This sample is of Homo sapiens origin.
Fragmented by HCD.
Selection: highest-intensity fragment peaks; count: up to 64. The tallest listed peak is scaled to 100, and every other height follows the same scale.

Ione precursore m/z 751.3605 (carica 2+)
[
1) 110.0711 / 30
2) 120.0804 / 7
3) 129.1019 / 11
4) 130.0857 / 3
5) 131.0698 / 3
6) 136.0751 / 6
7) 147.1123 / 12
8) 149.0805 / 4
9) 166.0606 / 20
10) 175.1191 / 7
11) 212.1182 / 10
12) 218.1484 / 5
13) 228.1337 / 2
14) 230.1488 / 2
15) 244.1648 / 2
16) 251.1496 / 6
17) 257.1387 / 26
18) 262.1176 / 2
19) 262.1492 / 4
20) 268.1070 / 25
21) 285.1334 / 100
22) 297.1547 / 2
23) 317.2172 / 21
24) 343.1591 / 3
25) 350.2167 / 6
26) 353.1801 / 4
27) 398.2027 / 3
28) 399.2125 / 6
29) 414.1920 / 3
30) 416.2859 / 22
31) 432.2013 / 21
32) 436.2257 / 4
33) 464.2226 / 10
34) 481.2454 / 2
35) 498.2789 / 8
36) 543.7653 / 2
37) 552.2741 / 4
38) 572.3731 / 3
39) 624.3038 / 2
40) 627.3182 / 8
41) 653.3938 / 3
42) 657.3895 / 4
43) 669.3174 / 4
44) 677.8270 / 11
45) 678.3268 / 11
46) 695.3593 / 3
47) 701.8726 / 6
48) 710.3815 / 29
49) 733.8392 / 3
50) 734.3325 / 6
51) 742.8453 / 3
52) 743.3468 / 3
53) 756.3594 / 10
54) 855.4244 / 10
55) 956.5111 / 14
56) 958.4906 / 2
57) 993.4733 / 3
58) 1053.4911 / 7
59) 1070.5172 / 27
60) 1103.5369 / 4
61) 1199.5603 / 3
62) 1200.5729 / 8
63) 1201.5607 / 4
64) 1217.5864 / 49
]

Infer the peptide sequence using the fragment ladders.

Neutral mass 1500.706 Da (precursor m/z 751.3605, 2+).

y ions read from the C-terminal end; the starting point is water plus a proton (19.018):
y1 175.1191: +156.1013 = R
y2 262.1492: +87.0301 = S
y3 399.2125: +137.0633 = H
y4 498.2789: +99.0664 = V
y5 627.3182: +129.0393 = E
y6 756.3594: +129.0412 = E
y7 855.4244: +99.0650 = V
y9 1070.5172: +215.0928 = a gap that may be N + T, or Q + S (this step gives no order)
y10 1217.5864: +147.0692 = F
Interval from the last y ion to the full peptide (MH+): 284.13 = a gap that may be F + H (this step gives no order)

b ions: N-terminus first, starting mass one proton (1.007):
b2 285.1334: +284.1261 = a gap that may be F + H (this step gives no order)
b3 432.2013: +147.0679 = F

Result: <284.1261>F<215.0928>VEEVHSR, incomplete where a mass is shown.

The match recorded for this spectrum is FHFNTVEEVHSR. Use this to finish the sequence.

284.1261: FH, 284.127 by calculation
215.0928: NT, 215.091 by calculation
The peptide's calculated mass is 1500.711 Da.

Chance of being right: 0.99
Assigned peaks: {"b2": 285.1334, "y10": 1217.5864, "imm. H": 110.0711, "y9": 1070.5172, "a2": 257.1387, "b3": 432.2013, "y11²⁺ 13C": 678.3268, "y11²⁺": 677.8270, "y6": 756.3594, "y7": 855.4244, "y5": 627.3182, "y4": 498.2789, "y10-NH3": 1200.5729, "imm. F": 120.0804, "y9-NH3": 1053.4911, "y1": 175.1191, "y3": 399.2125, "y2": 262.1492, "y11-NH3²⁺": 669.3174, "prec-NH3²⁺ 13C": 743.3468, "b3-H2O": 414.1920, "prec-NH3²⁺": 742.8453, "y4-NH3": 481.2454, "internal FN": 262.1176}